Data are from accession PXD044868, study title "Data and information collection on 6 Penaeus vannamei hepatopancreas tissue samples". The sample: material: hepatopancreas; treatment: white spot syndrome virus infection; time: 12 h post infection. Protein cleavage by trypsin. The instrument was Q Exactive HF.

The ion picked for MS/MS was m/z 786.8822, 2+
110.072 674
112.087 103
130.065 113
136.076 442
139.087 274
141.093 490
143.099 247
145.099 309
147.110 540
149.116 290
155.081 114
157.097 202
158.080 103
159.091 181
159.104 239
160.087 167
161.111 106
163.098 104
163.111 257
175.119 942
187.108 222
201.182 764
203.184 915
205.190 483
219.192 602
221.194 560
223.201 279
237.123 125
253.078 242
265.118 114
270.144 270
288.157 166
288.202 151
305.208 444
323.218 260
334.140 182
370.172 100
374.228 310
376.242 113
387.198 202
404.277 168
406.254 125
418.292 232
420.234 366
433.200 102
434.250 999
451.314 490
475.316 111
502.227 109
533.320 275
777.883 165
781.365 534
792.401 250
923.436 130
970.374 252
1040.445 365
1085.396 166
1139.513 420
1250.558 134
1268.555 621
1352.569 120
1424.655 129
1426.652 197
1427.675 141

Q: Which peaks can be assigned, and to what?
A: y1 (175.12) | y6 (781.37) | y9 (1040.45) | y10 (1139.51) | b1 (434.25) | b2 (533.32) | b5 (792.40) | b6 (923.44) | a1 (406.25) | parent-H2O^2 (777.88) | Imm-R-NH3 (112.09) | Imm-W (159.09)

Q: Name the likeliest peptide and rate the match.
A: [+304.2054]-EVGSDMWTSTR
Match probability: 99%

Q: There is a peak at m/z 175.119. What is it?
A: Ion: y1. m/z: 175.119. Corresponds to the last residue (R), charge 1+.